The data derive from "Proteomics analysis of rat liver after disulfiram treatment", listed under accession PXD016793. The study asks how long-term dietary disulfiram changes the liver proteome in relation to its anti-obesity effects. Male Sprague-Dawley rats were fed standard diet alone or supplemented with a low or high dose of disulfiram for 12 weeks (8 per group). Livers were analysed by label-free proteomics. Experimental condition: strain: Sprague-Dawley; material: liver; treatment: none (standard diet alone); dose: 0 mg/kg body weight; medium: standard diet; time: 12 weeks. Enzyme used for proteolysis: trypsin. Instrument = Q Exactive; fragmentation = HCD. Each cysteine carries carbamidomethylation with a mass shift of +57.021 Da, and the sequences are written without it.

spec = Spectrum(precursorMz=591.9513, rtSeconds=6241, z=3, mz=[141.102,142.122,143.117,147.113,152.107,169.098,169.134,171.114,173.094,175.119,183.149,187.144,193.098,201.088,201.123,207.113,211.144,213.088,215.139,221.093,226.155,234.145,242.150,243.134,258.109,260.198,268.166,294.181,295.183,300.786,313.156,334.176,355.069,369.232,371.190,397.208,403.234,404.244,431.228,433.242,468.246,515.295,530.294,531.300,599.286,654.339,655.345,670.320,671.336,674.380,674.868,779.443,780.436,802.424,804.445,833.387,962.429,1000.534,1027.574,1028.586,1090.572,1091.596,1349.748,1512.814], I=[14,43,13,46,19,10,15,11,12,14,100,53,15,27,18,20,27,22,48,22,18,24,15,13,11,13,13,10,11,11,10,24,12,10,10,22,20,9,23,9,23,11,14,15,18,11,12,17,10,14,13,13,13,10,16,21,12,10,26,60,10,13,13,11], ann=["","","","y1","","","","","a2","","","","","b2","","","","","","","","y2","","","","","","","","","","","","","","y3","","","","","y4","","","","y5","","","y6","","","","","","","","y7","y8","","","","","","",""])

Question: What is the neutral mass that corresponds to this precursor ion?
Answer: 1772.832 Da [(m/z − 1.00728) × 3].

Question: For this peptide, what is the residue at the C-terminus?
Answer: Lysine, K.

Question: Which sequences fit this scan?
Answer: AELQGAEIEYAMAYSK
Chance of being right: 0.99

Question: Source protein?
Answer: Myeloid-derived growth factor (Mydgf, A0A8I5ZTQ0), residues 103 to 118.

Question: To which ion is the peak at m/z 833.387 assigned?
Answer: The peak at m/z 833.387 comes from y7, that is, the last 7 residues (YAMAYSK), charge 1+.